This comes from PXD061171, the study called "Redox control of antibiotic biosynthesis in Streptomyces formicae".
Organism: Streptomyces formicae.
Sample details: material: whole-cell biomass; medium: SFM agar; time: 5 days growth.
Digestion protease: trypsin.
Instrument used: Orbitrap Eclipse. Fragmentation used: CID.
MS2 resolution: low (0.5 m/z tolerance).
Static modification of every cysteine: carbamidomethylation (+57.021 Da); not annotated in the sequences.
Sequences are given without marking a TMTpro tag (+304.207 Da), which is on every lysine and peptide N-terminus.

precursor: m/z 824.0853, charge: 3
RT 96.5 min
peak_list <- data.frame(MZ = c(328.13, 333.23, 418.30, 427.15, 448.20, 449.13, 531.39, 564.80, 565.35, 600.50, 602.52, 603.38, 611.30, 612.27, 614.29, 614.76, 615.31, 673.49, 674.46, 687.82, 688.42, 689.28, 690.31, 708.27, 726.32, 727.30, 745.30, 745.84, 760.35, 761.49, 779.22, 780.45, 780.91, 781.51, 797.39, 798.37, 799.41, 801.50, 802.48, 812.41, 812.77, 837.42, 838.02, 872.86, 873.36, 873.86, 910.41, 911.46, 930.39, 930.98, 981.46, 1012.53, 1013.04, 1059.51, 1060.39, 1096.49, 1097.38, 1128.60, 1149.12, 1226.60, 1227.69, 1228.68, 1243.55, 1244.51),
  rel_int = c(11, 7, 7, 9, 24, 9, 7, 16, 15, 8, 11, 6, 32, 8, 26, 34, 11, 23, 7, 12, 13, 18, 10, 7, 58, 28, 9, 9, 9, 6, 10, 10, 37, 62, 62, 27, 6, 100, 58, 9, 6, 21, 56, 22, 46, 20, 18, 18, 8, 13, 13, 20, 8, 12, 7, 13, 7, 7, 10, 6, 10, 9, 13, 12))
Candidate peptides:
- IIAAQPDDVFDALADYN(deam)GTR (prob. 0.95)
Mods: deamidation on N17
Monoisotopic mass: 2469.2348 Da
Taxon: Streptomyces formicae
Stretches of unproven order: P6-D8, G18-R20
Matched peaks:
ion	m/z
y3+	333.23
b1+	418.30
y4+	448.20
y4+ 13C	449.13
b2+	531.39
b3+	602.52
y5+	611.30
y5+ 13C	612.27
b4+	673.49
b4+ 13C	674.46
b10++	687.82
y6-H2O+	708.27
y6+	726.32
y6+ 13C	727.30
b11++	745.30
b12++	780.91
y7+	797.39
y7+ 13C	798.37
b5+	801.50
b5+ 13C	802.48
b13++	837.42
b14++	873.36
y8+	910.41
b15++	930.98
y9+	981.46
y10+	1096.49
y10+ 13C	1097.38
b8+	1128.60
y11-NH3+	1226.60
b9+	1227.69
b9+ 13C	1228.68
y11+	1243.55
y11+ 13C	1244.51